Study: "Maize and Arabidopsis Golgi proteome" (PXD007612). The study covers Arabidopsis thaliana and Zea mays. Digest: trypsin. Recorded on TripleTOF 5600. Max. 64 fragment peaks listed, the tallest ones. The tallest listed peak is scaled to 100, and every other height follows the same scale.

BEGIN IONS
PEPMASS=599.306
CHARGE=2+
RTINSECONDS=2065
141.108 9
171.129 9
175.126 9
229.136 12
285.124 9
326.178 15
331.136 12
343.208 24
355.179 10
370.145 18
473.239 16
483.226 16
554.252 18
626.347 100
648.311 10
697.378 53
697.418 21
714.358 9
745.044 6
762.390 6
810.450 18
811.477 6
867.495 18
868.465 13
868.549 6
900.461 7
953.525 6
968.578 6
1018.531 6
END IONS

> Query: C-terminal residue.
R, arginine.

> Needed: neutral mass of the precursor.
1196.597 Da, which is the difference m/z − 1.00728 multiplied by 2.

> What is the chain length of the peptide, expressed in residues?
The peptide has 12 residues.

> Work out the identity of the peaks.
626.347 is y_5, 697.378 is y_6, 343.208 is y_3, 810.450 is y_7, 867.495 is y_8, 370.145 is b_5-18, 554.252 is b_7-18, 483.226 is b_6-18, 326.178 is y_3-17, 331.136 is b_4, 229.136 is y_2-17, 355.179 is internal APW, 175.126 is y_1, 968.578 is y_9

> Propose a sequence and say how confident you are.
DGGTGLAPWPAR (near certain)

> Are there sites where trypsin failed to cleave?
None were missed.

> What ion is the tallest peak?
The peak at m/z 626.347 is assigned to y_5, which represents the last 5 residues (PWPAR), charge 1+.

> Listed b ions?
b4.